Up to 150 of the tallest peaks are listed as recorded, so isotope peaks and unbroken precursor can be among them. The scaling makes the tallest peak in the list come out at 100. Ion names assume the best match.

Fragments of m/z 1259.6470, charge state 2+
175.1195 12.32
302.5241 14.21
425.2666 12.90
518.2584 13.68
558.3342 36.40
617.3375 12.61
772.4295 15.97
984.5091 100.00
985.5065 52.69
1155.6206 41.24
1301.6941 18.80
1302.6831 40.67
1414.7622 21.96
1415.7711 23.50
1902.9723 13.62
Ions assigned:
m/z 175.1195: y1
m/z 518.2584: b5
m/z 558.3342: y6
m/z 617.3375: b6
m/z 772.4295: y8
m/z 984.5091: y10
m/z 985.5065: y10 isotope
m/z 1301.6941: y13
m/z 1414.7622: y14
m/z 1415.7711: y14 isotope
Best match: AFDALVDSADVLFGIPDVDAGALAR - 90%
Chemical formula: C113H176N28O37 | Calculated mass: 2517.2751 Da | Intensity explained: 72% | Order not fixed by the main ion series: A1-L5, D7-V11, F13-I15, P16-D17, V18-D19, A20-A24

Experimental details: The sample was obtained from Microbacterium sp. Sample details: strain: HG3. The proteins had been digested by trypsin. Spectrometer: Q Exactive HF.